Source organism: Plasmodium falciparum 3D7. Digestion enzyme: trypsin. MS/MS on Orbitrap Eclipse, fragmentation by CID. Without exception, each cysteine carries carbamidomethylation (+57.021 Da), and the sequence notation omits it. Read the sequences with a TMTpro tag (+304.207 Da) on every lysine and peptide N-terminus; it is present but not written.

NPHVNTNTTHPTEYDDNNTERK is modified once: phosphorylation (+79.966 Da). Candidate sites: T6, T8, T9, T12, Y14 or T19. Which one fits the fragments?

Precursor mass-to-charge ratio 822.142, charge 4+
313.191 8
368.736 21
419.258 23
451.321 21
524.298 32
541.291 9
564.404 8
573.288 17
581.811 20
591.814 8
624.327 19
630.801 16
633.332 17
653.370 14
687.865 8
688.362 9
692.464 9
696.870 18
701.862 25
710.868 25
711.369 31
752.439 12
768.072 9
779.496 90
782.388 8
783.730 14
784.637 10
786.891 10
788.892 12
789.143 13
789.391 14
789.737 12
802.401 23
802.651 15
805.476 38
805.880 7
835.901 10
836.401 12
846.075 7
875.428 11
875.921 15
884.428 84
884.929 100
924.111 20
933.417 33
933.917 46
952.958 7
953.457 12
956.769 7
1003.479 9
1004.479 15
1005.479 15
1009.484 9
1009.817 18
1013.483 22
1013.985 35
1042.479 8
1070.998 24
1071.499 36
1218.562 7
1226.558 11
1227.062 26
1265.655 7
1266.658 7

The modification must be on T19, not on Y14, to fit y6²⁺ at 573.288, b15²⁺ at 1013.483 and b16²⁺ at 1070.998. T19, not T12, is consistent with y6²⁺ at 573.288, b15²⁺ at 1013.483 and b16²⁺ at 1070.998. On the basis of b10²⁺ at 710.868, y12²⁺ at 933.417 and b16²⁺ at 1070.998, the site that fits is T19, not T9. With the modification at T19, the peptide reads NPHVNTNTTHPTEYDDNNT[+79.9663]ERK.

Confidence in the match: almost certain
Peak annotations: 884.93 -> y12-H3PO4²⁺ iso1, 884.43 -> y12-H3PO4²⁺, 933.92 -> y12²⁺ iso1, 1071.50 -> b16²⁺ iso1, 1013.99 -> b15²⁺ iso1, 933.42 -> y12²⁺, 524.30 -> y6-H3PO4²⁺, 711.37 -> b10²⁺ iso1, 1227.06 -> b19-H3PO4²⁺ iso1, 710.87 -> b10²⁺, 701.86 -> b10-H2O²⁺, 1071.00 -> b16²⁺, 419.26 -> b1, 1013.48 -> b15²⁺, 368.74 -> y3²⁺, 451.32 -> y1, 581.81 -> y7-H3PO4²⁺, 633.33 -> b9-H2O²⁺, 573.29 -> y6²⁺, 630.80 -> y7²⁺, 1004.48 -> b15-H2O²⁺, 653.37 -> b3, 836.40 -> y11-H3PO4²⁺ iso1, 752.44 -> b4, 953.46 -> y13-H3PO4²⁺ iso1, 1226.56 -> b19-H3PO4²⁺, 835.90 -> y11-H3PO4²⁺, 1003.48 -> y14-H3PO4²⁺, 541.29 -> b7²⁺, 591.81 -> b8²⁺, 952.96 -> y13-H3PO4²⁺, 1218.56 -> y18-H3PO4²⁺, 1266.66 -> b9-H2O iso1, 1265.66 -> b9-H2O